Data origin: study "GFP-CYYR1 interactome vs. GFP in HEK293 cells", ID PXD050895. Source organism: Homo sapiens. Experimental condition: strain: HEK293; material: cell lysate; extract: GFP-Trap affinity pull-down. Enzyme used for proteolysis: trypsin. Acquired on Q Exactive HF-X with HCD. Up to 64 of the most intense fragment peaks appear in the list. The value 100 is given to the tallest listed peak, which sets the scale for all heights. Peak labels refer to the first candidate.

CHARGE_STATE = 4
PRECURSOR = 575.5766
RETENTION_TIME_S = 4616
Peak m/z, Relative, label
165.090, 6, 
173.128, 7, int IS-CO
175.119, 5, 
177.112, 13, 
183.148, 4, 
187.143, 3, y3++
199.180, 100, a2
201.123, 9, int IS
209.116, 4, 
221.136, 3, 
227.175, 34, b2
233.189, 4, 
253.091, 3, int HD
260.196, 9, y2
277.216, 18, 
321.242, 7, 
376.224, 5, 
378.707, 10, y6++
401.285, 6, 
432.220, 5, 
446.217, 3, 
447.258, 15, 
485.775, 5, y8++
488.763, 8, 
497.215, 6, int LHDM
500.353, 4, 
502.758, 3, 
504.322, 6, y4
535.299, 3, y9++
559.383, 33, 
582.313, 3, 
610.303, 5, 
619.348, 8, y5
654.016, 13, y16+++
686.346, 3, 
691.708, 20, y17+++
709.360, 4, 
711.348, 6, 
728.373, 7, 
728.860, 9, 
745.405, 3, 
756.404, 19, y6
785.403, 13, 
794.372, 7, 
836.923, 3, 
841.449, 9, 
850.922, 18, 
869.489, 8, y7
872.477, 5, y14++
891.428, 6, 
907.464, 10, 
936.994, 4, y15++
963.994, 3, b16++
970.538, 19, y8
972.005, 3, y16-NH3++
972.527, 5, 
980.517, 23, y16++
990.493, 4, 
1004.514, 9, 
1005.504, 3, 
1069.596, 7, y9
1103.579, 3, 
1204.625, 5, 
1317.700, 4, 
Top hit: LIISELRNQYVTLHDMILK
Match probability: 0.99
Calculated mass: 2298.2770 Da
Explained intensity: 54%
Backbone bonds with an ion: 12 of 18
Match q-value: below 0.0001
Protein match: Proteasome activator complex subunit 3 (PSME3, P61289)
Location: 219-237
Species: Homo sapiens
Precursor neutral mass: 2298.277 Da
Order taken from the database: L6-Y10, L18-K19